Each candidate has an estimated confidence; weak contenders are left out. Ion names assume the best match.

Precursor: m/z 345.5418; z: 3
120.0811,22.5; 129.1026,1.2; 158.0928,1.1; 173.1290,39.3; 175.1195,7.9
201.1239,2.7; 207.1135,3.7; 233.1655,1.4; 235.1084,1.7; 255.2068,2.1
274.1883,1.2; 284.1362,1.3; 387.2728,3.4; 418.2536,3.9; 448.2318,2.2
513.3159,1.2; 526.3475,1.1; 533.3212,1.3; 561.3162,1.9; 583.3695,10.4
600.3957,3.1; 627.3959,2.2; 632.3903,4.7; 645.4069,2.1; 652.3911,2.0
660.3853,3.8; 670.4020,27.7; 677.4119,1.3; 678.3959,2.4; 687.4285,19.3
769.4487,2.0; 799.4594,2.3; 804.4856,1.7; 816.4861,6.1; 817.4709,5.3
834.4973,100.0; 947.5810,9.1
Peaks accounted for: 175.1195 is y1, 274.1883 is y2, 387.2728 is y3, 600.3957 is y5, 687.4285 is y6, 834.4973 is y7, 947.5810 is y8, 201.1239 is b2, 158.0928 is y1-17, 526.3475 is y4-17, 583.3695 is y5-17, 670.4020 is y6-17, 816.4861 is y7-18, 817.4709 is y7-17, 173.1290 is a2, 207.1135 is FS-28 internal, 235.1084 is FS internal, 448.2318 is FSGR internal, 120.0811 is imm F
Best candidate: SLFSGRLVR
Conf.: very strong
Competing matches: nothing close
Chemical formula: C46H79N15O12 | Intensity explained: 87% | Bond coverage: 7 of 8 | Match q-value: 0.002 | Protein match: Lon protease homolog 2, peroxisomal (LONP2, Q86WA8)

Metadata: Species: Homo sapiens. HLA-I immunoprecipitation with W6/32 antibody, peptides eluted in 10% acetic acid, fractionated by RP-HPLC (odd/even pools), analysed on Ultimate 3000 RSLCnano with Fusion Lumos, C18 column, DDA, label-free. No enzymatic digestion preceded the measurement of these peptides.